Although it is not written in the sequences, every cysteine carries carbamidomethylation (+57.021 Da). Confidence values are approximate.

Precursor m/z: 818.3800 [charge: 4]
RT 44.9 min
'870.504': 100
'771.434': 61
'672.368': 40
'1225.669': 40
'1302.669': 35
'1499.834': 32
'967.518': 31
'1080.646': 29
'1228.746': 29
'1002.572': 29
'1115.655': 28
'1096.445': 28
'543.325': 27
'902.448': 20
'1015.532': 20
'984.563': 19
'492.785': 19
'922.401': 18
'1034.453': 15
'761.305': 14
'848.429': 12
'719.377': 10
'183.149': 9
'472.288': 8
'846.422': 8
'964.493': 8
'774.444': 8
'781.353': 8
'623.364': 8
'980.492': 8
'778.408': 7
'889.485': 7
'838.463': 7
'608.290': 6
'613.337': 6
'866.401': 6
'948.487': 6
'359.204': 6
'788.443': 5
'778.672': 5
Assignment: EGVFYGQCSEICGANHSFM(+15.99)PIVVEAISPR
Assignment confidence: 0.90
Chemical formula: C142H216N38O45S3 | Calculated monoisotopic mass: 3269.4944 Da | Intensity explained: 37% | Precursor neutral mass: 3269.491 Da | Order taken from the database: E1-Q7, C8-M19, P20-I21, S27-R29
Marked peaks:
359.204	y3
472.288	y4
543.325	y5
672.368	y6
771.434	y7
870.504	y8
1080.646	y10
781.353	b7
848.429	y15-NH3++

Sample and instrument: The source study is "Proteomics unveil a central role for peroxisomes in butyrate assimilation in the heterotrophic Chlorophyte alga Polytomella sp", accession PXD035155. In terms of species, the sample is from Polytomella sp. SAG 198.80. Conditions of this sample: strain: SAG 198.80; material: cells; medium: HBP medium with butyrate (1 gC/L); time: exponential growth phase. Protease for the digest: trypsin. The instrument was Q Exactive HF.